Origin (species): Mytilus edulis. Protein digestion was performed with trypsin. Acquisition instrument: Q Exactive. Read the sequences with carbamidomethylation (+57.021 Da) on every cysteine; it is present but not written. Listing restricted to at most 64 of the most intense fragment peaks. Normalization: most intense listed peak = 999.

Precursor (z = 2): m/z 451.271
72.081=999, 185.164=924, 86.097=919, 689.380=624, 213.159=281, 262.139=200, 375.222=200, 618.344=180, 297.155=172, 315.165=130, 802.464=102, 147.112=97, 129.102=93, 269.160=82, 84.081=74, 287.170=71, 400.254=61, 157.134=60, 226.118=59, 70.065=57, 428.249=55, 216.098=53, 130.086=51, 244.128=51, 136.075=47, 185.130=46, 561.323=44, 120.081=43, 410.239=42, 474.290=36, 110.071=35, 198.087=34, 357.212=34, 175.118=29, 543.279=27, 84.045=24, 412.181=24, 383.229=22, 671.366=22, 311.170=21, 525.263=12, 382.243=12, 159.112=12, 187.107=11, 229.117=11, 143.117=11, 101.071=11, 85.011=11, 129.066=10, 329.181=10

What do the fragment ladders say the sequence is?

For precursor m/z 451.271 and charge 2+: neutral mass 900.527 Da.

y fragments, read from the C-terminus, starting with one water and one proton (19.018):
y1 147.112: +128.094 = K
y2 262.139: +115.027 = D
y3 375.222: +113.083 = L/I
y4 474.290: +99.068 = V
y5 561.323: +87.033 = S
y6 618.344: +57.021 = G
y7 689.380: +71.036 = A
y8 802.464: +113.084 = L/I
Subtracting the last y ion from MH+: 99.07 = V

b ladder, read from the N-terminal end, beginning with a proton (1.007):
b2 213.159: +212.152 = tentatively L/I + V, order unknown
b? 428.249: +215.090 = tentatively N + T, or Q + S, order unknown

VLAGSVIDK, calculated mass 900.528 Da, is the peptide that was matched. The ladders do not distinguish L from I.

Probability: 99%
What each peak is: 72.081 immonium V | 84.081 immonium K-NH3 | 86.097 immonium L/I | 101.071 int. AG-CO | 129.066 int. AG | 129.102 y1-H2O | 130.086 y1-NH3 | 147.112 y1 | 157.134 int. LA-CO | 159.112 int. SV-CO | 185.130 int. LA | 185.164 a2 | 187.107 int. SV | 198.087 int. AGS-H2O | 213.159 b2 | 216.098 int. AGS | 229.117 int. ID | 244.128 y2-H2O | 262.139 y2 | 315.165 int. AGSV | 329.181 int. LAGS | 357.212 y3-H2O | 375.222 y3 | 400.254 a5 | 410.239 b5-H2O | 428.249 b5 | 474.290 y4 | 561.323 y5 | 618.344 y6 | 671.366 y7-H2O | 689.380 y7 | 802.464 y8